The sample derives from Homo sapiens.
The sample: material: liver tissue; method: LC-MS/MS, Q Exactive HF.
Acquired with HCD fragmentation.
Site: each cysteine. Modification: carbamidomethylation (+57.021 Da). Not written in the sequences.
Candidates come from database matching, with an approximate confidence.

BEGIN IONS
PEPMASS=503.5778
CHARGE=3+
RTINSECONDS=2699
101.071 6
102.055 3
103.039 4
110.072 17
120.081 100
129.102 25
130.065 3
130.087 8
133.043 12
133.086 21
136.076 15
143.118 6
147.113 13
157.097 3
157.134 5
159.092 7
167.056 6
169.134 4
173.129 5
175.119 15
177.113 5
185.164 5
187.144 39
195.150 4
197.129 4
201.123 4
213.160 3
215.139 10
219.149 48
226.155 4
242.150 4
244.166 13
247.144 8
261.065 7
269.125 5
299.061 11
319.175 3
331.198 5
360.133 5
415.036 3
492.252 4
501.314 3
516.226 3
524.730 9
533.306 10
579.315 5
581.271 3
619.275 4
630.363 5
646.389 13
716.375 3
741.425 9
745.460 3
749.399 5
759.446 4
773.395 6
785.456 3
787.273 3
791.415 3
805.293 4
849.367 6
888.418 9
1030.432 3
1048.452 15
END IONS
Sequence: FVTLCDGHTFSPK
Confidence in the match: confident
Modifications: only the fixed ones
Error: -0.9 ppm
Explained intensity: 61%
Residues the ladder does not order: F1-V2, T9-F10
Matched peaks:
110.072: Imm-H
120.081: Imm-F
129.102: y(1)-H2O
130.087: y(1)-NH3
133.043: Imm-C(cam)
147.113: y(1)
157.097: y(3)-H2O²⁺
173.129: int VT-CO
187.144: int TL-CO
197.129: int TL-H2O
201.123: int VT
215.139: int TL
219.149: a(2)
226.155: y(2)-H2O
244.166: y(2)
247.144: b(2)
331.198: y(3)
524.730: y(9)²⁺
579.315: y(5)
581.271: y(10)²⁺
716.375: y(6)
773.395: y(7)
888.418: y(8)
1048.452: y(9)